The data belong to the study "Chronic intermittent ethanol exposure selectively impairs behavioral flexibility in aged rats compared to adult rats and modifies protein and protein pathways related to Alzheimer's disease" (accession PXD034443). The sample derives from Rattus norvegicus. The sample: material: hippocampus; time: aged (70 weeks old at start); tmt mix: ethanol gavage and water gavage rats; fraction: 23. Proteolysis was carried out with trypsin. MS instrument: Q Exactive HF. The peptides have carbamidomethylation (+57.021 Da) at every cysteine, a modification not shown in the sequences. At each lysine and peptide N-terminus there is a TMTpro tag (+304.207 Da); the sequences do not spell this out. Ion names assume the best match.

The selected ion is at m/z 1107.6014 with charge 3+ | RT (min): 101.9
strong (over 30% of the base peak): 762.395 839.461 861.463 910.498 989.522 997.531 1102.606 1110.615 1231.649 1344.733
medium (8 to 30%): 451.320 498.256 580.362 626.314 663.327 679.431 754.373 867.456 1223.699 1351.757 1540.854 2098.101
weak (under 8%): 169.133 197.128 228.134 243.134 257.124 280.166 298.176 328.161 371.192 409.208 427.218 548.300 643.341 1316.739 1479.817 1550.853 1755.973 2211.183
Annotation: 451.320 y1 +K, 580.362 y2 +E, 679.431 y3 +V, 839.461 y4 +C, 910.498 y5 +A, 997.531 y6 +S, 1110.615 y7 +L, 1223.699 y8 +L, 1351.757 y9 +Q, 1479.817 y10 +Q, 1550.853 y11 +A, 548.300 b2 +QD, 663.327 b3 +D, 762.395 b4 +V, 861.463 b5 +V, 989.522 b6 +Q, 1102.606 b7 +L, 1231.649 b8 +E, 1344.733 b9 +L, 1540.854 b11 +PV, 2098.101 b16, 2211.183 b17 +L, 1316.739 a9, 169.133 int(PV-CO), 197.128 int(PV), 228.134 int(VQ), 243.134 int(LE), 257.124 int(QQ), 280.166 int(PVT-H2O), 298.176 int(PVT), 328.161 int(AQQ), 371.192 int(QLE), 427.218 int(PVTE), 498.256 int(PVTEA), 626.314 int(PVTEAQ)
Candidate peptides: {"QDDVVQLELPVTEAQQLLSACVEK": "near certain, 99%"}
Error: -0.2 ppm
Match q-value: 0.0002
Source protein: Dual E2 ubiquitin-conjugating enzyme/E3 ubiquitin-protein ligase BIRC6 (Birc6, A0A0G2JZ53)
Protein's organism: Rattus norvegicus
Residues the ladder does not order: Q1-D2, P10-V11, T12-E13